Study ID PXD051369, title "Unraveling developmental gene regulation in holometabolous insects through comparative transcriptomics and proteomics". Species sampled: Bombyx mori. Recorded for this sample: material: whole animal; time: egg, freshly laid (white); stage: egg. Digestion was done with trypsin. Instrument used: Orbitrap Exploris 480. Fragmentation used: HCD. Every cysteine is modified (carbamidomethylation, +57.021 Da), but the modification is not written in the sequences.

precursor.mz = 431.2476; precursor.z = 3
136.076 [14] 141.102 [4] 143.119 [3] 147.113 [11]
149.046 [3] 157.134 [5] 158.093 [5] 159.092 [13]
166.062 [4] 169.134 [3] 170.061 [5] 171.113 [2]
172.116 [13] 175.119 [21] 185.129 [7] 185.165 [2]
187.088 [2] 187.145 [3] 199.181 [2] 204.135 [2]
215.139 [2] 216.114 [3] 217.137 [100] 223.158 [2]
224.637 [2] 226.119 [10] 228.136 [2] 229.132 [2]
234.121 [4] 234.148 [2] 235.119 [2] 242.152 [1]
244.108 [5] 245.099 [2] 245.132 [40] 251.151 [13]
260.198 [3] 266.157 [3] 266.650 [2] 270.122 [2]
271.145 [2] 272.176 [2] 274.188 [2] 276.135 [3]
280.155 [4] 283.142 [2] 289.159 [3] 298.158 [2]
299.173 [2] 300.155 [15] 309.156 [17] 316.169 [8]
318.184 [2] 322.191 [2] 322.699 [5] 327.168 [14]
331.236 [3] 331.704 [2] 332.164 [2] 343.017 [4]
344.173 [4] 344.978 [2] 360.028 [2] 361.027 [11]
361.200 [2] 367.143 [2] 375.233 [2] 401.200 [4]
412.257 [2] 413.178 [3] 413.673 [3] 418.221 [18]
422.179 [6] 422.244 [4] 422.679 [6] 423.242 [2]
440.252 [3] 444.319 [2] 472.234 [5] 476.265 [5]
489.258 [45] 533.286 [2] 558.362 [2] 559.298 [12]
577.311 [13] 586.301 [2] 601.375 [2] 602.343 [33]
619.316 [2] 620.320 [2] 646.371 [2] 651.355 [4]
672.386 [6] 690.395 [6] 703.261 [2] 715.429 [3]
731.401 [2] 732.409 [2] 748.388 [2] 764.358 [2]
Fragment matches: 175.119: y1 +R, 361.200: y2 +W, 418.221: y3 +G, 489.258: y4 +A, 245.132: y4++, 602.343: y5 +I, 715.429: y6 +I, 251.151: b2 +LH, 476.265: b4 +PQ, 577.311: b5 +T, 289.159: b5++, 690.395: b6 +I, 158.093: y1-NH3, 344.173: y2-NH3, 472.234: y4-NH3, 559.298: b5-H2O, 280.155: b5-H2O++, 672.386: b6-H2O, 223.158: a2, 646.371: prec++, 242.152: int(IAG), 309.156: int(PQT-H2O), 327.168: int(PQT), 440.252: int(PQTI), 159.092: Imm-W
Proposed sequence: LHPQTIIAGWR (0.99)
PTMs: none
Chemical formula: C60H94N18O14
Calculated monoisotopic mass: 1290.7197 Da
Precursor mass error: +1.0 ppm
Intensity explained: 44%
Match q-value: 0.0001
From protein: T-complex protein 1 subunit beta (Q2F6C2)
Precursor neutral mass: 1290.721 Da
Order not shown by the fragments: L1-H2, P3-Q4